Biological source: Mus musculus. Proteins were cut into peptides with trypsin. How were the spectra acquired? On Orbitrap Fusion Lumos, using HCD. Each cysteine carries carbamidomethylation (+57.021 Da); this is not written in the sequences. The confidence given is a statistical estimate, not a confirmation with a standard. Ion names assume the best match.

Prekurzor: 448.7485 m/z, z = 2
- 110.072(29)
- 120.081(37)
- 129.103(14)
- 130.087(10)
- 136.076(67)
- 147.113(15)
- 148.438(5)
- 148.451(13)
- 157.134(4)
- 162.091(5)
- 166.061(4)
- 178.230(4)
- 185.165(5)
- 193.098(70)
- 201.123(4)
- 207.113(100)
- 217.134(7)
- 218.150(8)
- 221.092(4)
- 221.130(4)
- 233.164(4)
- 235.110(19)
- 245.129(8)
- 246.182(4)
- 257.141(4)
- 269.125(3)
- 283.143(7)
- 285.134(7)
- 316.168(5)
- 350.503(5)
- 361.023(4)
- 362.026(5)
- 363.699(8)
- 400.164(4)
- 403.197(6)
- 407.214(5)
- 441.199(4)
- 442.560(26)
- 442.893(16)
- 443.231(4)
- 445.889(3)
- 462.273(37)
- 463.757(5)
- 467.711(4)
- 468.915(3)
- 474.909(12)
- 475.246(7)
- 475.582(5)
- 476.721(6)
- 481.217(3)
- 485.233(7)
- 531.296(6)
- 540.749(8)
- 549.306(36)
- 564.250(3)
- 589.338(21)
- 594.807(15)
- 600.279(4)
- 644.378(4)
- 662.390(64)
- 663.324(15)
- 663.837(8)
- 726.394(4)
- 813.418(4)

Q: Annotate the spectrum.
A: 147.113: y1+ +K, 218.150: y2+ +A, 462.273: y4+ +PF, 549.306: y5+ +S, 662.390: y6+ +I, 235.110: b2+ +SF, 129.103: y1-H2O+, 130.087: y1-NH3+, 201.123: y2-NH3+, 531.296: y5-H2O+, 644.378: y6-H2O+, 207.113: a2+, 217.134: internal PF-CO, 245.129: internal PF, 316.168: internal PFA, 403.197: internal SPFA, 120.081: imm(F)

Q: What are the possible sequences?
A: SFISPFAK 0.99

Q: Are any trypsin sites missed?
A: Zero.

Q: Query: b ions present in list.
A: b2.